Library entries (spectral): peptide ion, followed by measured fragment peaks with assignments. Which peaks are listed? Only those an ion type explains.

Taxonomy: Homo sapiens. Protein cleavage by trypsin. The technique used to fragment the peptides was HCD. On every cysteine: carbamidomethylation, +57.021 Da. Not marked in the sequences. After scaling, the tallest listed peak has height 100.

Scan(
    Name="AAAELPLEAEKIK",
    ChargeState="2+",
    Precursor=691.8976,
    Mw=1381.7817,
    data=[(102.055, 4, "E immonium"), (115.087, 10, "a2+"), (129.102, 11, "y1-H2O+"), (130.086, 4, "y1-NH3+"), (143.081, 20, "b2+"), (147.112, 7, "y1+"), (173.092, 1, "AE-CO internal"), (183.149, 4, "LP-CO internal"), (201.087, 25, "AE internal"), (211.143, 6, "LP internal"), (214.118, 18, "b3+"), (215.139, 5, "EL-CO internal"), (243.133, 4, "EL internal"), (260.197, 4, "y2+"), (272.124, 11, "AAE internal"), (296.159, 2, "AEL-H2O internal"), (314.171, 12, "AEL internal"), (315.165, 9, "a4+"), (325.151, 1, "b4-H2O+"), (340.185, 5, "ELP internal"), (343.160, 27, "b4+"), (385.209, 7, "AAEL internal"), (388.292, 5, "y3+"), (411.222, 12, "AELP internal"), (428.248, 9, "a5+"), (456.245, 3, "b5+"), (464.278, 15, "y8++"), (517.338, 2, "y4+"), (520.820, 5, "y9++"), (540.266, 10, "PLEAE internal"), (588.368, 5, "y5+"), (620.862, 2, "y11++"), (668.362, 11, "PLEAEK internal"), (717.412, 5, "y6+"), (830.489, 4, "y7+"), (927.547, 100, "y8+"), (1040.634, 13, "y9+"), (1169.670, 5, "y10+"), (1240.708, 4, "y11+")]
)
Confidence: 0.99

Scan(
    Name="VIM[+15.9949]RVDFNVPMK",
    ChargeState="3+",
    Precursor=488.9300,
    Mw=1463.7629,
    data=[(120.081, 23, "F immonium"), (129.102, 22, "y1-H2O+"), (130.086, 17, "y1-NH3+"), (147.113, 28, "y1+"), (185.165, 62, "a2+"), (213.160, 9, "b2+"), (278.153, 19, "y2+"), (357.196, 5, "y3-H2O+"), (375.206, 100, "y3+"), (474.275, 8, "y4+"), (518.237, 11, "M[+15.9949]RVD internal"), (553.293, 5, "y9++"), (588.320, 3, "y5+"), (594.814, 37, "y10-CH4SO++"), (626.812, 45, "y10++"), (651.356, 34, "y11-CH4SO++"), (683.352, 30, "y11++"), (730.393, 7, "b6+"), (735.386, 8, "y6+"), (850.418, 22, "y7+"), (927.504, 22, "b8-CH4SO+"), (963.509, 13, "a8+"), (991.500, 25, "b8+")]
)
Confidence: 0.99

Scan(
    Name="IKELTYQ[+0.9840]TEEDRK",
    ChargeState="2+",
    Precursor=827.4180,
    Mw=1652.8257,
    data=[(129.102, 100, "y1-H2O+"), (197.129, 4, "LT-H2O internal"), (215.139, 5, "LT internal"), (242.186, 25, "b2+"), (303.213, 25, "y2+"), (326.172, 4, "ELT-H2O internal"), (344.182, 5, "ELT internal"), (353.218, 12, "b3-H2O+"), (371.228, 41, "b3+"), (418.241, 11, "y3+"), (472.278, 4, "KELT internal"), (484.313, 6, "b4+"), (547.283, 9, "y4+"), (585.362, 5, "b5+"), (585.771, 4, "y9++"), (642.314, 4, "y10++"), (676.323, 9, "y5+"), (697.828, 4, "y11-H2O++"), (706.830, 8, "y11++"), (748.427, 4, "b6+"), (770.876, 27, "y12++"), (777.372, 25, "y6+"), (906.414, 31, "y7+"), (1069.477, 51, "y8+"), (1170.525, 61, "y9+"), (1265.609, 5, "y10-H2O+"), (1266.572, 6, "y10-NH3+"), (1283.608, 38, "y10+"), (1394.641, 12, "y11-H2O+"), (1412.651, 71, "y11+")]
)
Confidence: 0.99

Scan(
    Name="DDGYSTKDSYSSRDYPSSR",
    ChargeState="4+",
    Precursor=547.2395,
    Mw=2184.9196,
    data=[(136.076, 64, "Y immonium"), (203.067, 43, "a2+"), (231.061, 42, "b2+"), (288.083, 19, "b3+"), (527.749, 41, "y9++"), (579.268, 71, "y15+++"), (609.287, 33, "y10++"), (633.622, 16, "y16+++"), (652.630, 100, "y17+++"), (652.797, 33, "y11++"), (690.972, 19, "y18+++"), (710.310, 76, "y12++"), (774.359, 34, "y13++"), (824.884, 17, "y14++"), (868.398, 30, "y15++")]
)
Confidence: 0.99